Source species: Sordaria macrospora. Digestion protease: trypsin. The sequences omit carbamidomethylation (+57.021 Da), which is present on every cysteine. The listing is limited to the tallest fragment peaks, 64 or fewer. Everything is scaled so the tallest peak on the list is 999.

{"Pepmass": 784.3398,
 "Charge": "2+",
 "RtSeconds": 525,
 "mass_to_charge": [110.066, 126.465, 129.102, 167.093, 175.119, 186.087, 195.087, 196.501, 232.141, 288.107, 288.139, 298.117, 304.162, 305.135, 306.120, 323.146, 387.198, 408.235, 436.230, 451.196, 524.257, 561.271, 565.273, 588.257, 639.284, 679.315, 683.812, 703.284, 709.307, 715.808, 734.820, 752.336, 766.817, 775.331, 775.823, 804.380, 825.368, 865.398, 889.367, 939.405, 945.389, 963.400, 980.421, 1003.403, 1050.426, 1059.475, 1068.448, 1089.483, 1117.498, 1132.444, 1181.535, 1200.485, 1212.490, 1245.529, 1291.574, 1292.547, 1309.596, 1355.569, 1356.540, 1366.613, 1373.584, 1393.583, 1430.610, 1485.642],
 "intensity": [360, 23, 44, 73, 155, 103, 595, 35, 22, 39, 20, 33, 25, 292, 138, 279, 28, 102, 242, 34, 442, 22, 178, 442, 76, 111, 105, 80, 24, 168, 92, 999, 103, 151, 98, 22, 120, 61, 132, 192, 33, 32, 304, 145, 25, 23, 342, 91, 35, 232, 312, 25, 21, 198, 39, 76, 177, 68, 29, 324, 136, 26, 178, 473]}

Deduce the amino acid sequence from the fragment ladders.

Precursor m/z = 784.3398, charge = 2+, neutral mass = 1566.665 Da.

y ladder as read from the C-terminus, with water plus a proton (19.018) as the base:
y1 175.119: +156.101 = R
y2 304.162: +129.043 = E
y3 451.196: +147.034 = M(+15.99)
y4 588.257: +137.061 = H
y5 703.284: +115.027 = D
y6 889.367: +186.083 = W
y7 1003.403: +114.036 = N
y8 1132.444: +129.041 = E
y9 1245.529: +113.085 = L/I
y10 1373.584: +128.055 = Q
y11 1430.610: +57.026 = G
Last y -> MH+ (whole peptide): 137.06 = H

b series, N-terminal end first, starting from the mass of a proton (1.007):
b2 195.087: +194.080 = a gap that could be G + H
b3 323.146: +128.059 = Q
b4 436.230: +113.084 = L/I
b5 565.273: +129.043 = E
b6 679.315: +114.042 = N
b7 865.398: +186.083 = W
b8 980.421: +115.023 = D

The peptide comes out as HGQIENWDHM[+15.9949]ER, calculated mass 1566.663 Da. The mass differences alone cannot distinguish L from I.

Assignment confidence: 99%
Ion assignments: 752.336 [parent-CH4SO++], 195.087 [b2], 588.257 [y4], 524.257 [y4-CH4SO], 1068.448 [y8-CH4SO], 1366.613 [y11-CH4SO], 1181.535 [y9-CH4SO], 980.421 [b8], 305.135 [b3-H2O], 323.146 [b3], 436.230 [b4], 1132.444 [y8], 1245.529 [y9], 939.405 [y7-CH4SO], 1430.610 [y11], 565.273 [b5], 1309.596 [y10-CH4SO], 715.808 [y11++], 175.119 [y1], 775.331 [parent-H2O++], 1003.403 [y7], 306.120 [b3-NH3], 1373.584 [y10], 889.367 [y6], 825.368 [y6-CH4SO], 679.315 [b6], 683.812 [y11-CH4SO++], 186.087 [internal GQ], 408.235 [a4], 775.823 [parent-NH3++], 703.284 [y5], 639.284 [y5-CH4SO], 167.093 [a2], 1355.569 [y10-H2O], 865.398 [b7], 451.196 [y3], 963.400 [b8-NH3], 387.198 [y3-CH4SO], 304.162 [y2]